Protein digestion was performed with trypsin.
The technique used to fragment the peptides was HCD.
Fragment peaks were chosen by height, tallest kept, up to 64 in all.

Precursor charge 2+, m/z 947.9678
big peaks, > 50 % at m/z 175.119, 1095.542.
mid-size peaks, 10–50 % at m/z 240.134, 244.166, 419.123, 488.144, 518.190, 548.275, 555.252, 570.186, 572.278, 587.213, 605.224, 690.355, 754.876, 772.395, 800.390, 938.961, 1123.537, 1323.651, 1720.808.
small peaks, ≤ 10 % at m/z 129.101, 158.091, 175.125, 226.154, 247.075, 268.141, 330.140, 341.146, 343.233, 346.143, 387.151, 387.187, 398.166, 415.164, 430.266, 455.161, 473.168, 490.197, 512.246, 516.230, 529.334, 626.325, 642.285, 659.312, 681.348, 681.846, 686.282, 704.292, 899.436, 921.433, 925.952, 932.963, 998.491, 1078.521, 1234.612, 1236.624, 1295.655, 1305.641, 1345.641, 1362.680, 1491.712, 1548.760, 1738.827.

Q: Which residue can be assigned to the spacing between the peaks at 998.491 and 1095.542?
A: Gap: 97.051 | Match: proline (P) | Residue mass: 97.053

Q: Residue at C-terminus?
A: It is arginine (R).

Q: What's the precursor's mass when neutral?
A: 1893.921 Da, found by subtracting 1.00728 from the m/z and multiplying the difference by 2.

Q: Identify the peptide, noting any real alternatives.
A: GTVEEQRPPELSPGAGDR 99%

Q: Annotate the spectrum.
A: 158.091 = y1-NH3, 175.119 = y1, 240.134 = b3-H2O, 330.140 = y3-NH3, 387.151 = int(EEQ), 387.187 = b4, 398.166 = int(PGAGD), 516.230 = b5, 548.275 = y11^2, 555.252 = y6-NH3, 572.278 = y6, 626.325 = y12^2, 642.285 = y7-NH3, 659.312 = y7, 681.348 = y13-H2O^2, 681.846 = y13-NH3^2, 690.355 = y13^2, 754.876 = y14^2, 772.395 = y8, 800.390 = b7, 938.961 = p-H2O^2, 998.491 = y10, 1078.521 = y11-NH3, 1095.542 = y11, 1123.537 = b10, 1234.612 = y12-NH3, 1236.624 = b11, 1295.655 = a12, 1305.641 = b12-H2O, 1323.651 = b12, 1362.680 = y13-NH3, 1491.712 = y14-NH3, 1548.760 = b15, 1720.808 = b17

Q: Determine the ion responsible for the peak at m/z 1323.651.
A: The signal at m/z 1323.651 is annotated b12: the first 12 residues (GTVEEQRPPELS), charge 1+.

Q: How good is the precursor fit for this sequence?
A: Theory gives m/z 947.9663; the error is then +1.6 ppm.

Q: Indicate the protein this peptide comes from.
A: Leucine-rich repeat and calponin homology domain-containing protein 4 (LRCH4, O75427), residues 369 to 386.

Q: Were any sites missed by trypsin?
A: Missed sites: 0.